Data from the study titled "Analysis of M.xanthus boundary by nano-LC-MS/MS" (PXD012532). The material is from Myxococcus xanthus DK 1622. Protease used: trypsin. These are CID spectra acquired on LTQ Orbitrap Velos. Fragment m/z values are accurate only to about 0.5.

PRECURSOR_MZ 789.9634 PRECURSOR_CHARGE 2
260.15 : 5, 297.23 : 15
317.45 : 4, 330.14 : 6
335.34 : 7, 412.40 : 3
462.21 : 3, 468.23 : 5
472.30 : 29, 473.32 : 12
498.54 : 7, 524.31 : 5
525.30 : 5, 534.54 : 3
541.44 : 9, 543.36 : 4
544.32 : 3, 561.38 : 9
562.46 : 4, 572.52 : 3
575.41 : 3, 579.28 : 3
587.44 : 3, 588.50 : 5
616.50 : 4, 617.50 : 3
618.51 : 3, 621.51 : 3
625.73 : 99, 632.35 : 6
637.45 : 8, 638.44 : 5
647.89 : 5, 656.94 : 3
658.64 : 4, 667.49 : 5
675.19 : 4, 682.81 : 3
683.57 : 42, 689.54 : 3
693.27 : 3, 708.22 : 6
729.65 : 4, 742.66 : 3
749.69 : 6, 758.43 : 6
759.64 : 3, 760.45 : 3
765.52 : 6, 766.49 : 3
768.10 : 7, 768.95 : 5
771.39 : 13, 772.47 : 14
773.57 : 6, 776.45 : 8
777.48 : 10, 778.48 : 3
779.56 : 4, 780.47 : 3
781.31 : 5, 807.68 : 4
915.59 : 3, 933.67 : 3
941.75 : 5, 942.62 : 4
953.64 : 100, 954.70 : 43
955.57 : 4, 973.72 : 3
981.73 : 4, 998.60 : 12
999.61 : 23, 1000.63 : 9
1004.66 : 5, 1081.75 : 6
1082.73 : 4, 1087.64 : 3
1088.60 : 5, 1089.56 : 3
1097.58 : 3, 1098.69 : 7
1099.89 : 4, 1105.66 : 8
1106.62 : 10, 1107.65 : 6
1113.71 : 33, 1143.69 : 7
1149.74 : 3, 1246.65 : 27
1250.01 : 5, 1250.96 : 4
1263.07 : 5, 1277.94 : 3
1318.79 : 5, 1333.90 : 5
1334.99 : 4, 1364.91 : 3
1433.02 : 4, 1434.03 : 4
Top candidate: TLDPAKPQVQALAVK - 95%
Mods: none; Chemical formula: C71H123N19O21; Matched intensity: 33%; Cleavages seen: 6 of 14; Order not fixed by the main ion series: T1-L2, P4-A5, P7-A11, L12-A13, V14-K15
Identified fragments: 330.14 b3; 541.44 y10 2+; 625.73 y12 2+; 953.64 y9; 954.70 y9 iso1; 1081.75 y10; 1082.73 y10 iso1; 1149.74 b11; 1333.90 b13; 1334.99 b13 iso1; 1364.91 y13